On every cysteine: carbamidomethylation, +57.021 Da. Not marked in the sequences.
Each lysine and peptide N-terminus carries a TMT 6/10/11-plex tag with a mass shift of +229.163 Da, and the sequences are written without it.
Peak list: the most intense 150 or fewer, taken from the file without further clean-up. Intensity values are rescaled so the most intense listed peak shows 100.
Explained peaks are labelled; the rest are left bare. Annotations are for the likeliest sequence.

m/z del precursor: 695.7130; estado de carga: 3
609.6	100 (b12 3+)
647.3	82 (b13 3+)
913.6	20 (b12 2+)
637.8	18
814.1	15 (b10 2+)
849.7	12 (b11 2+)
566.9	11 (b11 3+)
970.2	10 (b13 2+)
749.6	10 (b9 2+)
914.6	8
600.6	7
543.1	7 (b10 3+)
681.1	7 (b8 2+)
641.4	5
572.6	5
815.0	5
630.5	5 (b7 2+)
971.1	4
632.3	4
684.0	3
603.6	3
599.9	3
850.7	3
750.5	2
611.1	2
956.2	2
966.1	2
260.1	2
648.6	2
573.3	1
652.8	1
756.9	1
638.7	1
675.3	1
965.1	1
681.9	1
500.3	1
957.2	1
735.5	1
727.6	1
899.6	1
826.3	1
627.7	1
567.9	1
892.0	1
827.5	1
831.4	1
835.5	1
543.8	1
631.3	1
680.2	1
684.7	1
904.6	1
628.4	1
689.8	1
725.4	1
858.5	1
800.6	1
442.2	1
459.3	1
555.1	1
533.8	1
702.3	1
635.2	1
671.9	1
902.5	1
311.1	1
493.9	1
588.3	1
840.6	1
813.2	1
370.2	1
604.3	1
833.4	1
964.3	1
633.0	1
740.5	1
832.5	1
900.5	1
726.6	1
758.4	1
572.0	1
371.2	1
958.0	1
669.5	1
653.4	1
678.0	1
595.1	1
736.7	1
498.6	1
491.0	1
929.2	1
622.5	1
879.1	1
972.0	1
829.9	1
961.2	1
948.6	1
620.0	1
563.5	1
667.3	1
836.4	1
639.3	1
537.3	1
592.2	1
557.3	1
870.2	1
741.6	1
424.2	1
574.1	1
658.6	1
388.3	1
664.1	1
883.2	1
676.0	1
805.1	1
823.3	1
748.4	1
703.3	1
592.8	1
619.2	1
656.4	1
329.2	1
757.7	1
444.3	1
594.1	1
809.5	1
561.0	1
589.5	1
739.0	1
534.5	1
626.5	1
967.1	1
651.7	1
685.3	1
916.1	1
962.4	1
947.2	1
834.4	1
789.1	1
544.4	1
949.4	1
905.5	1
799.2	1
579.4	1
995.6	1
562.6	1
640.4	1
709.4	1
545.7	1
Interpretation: TLEEEAKTHEAQIQ [near certain, 99%]
Mods: only the fixed ones
Formula: C84[13C]8H151N21[15N]2O31
Calculated mass: 2084.1155 Da
Precursor mass error: +0.8 ppm
Matched intensity: 64%
Backbone bonds with an ion: 7 of 13
Organism: Homo sapiens
Cleavage: one end was not made by the enzyme
Order not shown by the fragments: T1-K7

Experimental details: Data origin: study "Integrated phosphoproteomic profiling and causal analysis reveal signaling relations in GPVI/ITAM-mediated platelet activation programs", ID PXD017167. The biological material was derived from Homo sapiens. The sample: material: washed platelets; clinical group: healthy; extract: phosphotyrosine immunoaffinity enriched peptides. The proteins underwent trypsin digestion. Fragmentation: CID; instrument: Orbitrap Fusion ETD. Fragments were measured at unit resolution, so match them within 0.5 m/z.